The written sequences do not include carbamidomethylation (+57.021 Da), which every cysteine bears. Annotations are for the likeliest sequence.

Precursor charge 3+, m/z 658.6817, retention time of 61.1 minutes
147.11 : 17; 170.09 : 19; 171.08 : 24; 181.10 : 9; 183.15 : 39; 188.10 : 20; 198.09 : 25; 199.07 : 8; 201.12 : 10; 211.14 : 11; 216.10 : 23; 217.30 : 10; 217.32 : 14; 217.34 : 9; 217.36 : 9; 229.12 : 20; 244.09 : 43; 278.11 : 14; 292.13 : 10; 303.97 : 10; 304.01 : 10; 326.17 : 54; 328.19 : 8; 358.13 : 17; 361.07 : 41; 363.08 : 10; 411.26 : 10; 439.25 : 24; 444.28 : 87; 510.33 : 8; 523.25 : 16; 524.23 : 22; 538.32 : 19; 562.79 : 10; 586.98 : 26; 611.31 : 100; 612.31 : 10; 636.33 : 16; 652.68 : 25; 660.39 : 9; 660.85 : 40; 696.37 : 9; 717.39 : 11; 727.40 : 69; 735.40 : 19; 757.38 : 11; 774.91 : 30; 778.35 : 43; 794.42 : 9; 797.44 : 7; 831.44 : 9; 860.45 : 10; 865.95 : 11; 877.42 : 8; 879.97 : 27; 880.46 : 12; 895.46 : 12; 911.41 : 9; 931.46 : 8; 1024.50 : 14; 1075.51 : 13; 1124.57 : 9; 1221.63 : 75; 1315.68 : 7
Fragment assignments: 147.11: y1 | 444.28: y4 | 696.37: y6 | 895.46: y8 | 1124.57: y10 | 562.79: y10++ | 1221.63: y11 | 611.31: y11++ | 660.85: y12++ | 717.39: y13++ | 774.91: y14++ | 831.44: y15++ | 879.97: y16++ | 586.98: y16+++ | 216.10: b2 | 198.09: b2-H2O | 199.07: b2-NH3 | 523.25: b5-H2O | 524.23: b5-NH3 | 636.33: b6-H2O | 735.40: b7-H2O | 757.38: b14-NH3++ | 188.10: a2 | 652.68: precursor-H2O+++ | 183.15: internal PI-CO | 201.12: internal SL | 211.14: internal PI | 229.12: internal ID | 326.17: internal PID | 328.19: internal DIV | 411.26: internal IVPT | 439.25: internal PIDI | 538.32: internal PIDIV
Shortlist:
#1 QSPIDIVPTQAQHDPSLK (high)
Formula: C86H140N24O29 | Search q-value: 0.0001 | Neutral mass: 1973.023 Da

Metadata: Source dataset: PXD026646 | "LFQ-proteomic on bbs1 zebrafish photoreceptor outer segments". The sample is from Danio rerio. Sample details: material: photoreceptor outer segments (retina); genotype: bbs1 knockout; time: adult, 5 months; extract: sucrose gradient enriched outer segments. Digestion protease: trypsin. The fragmentation method was HCD, and the measurements were made on Q Exactive HF.